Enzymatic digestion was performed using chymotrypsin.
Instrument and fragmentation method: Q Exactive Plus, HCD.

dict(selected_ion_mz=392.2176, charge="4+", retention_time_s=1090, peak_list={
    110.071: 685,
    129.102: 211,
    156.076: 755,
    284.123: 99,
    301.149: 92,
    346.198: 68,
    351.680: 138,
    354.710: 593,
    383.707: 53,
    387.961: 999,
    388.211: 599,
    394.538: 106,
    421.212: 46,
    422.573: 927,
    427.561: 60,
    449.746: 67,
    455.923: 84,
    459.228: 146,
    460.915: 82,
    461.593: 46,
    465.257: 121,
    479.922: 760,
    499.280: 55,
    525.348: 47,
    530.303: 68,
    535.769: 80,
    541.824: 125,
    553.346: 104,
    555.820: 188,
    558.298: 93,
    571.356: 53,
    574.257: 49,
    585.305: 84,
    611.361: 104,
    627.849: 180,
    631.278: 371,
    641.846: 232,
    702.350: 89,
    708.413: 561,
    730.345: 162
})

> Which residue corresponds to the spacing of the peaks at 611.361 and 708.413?
The two peaks differ by 97.052; this matches proline (P), residue mass 97.053.

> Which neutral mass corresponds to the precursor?
Applying (m/z − 1.00728) × 4 yields 1564.841 Da.

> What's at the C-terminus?
The residue is histidine (H).

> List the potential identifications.
KGDSRSAGVPSRVIH (prob. 0.99)

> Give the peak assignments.
H immonium: 110.071
y1: 156.076
b3-NH3: 284.123
b3: 301.149
y6-NH3²⁺: 346.198
b7²⁺: 351.680
y6²⁺: 354.710
prec-NH3⁴⁺: 387.961
prec-NH3⁴⁺ 13C: 388.211
b9-NH3²⁺: 421.212
y12³⁺: 422.573
y13³⁺: 460.915
y14³⁺: 479.922
internal PSRVI: 553.346
y5: 611.361
b7: 702.350
y6: 708.413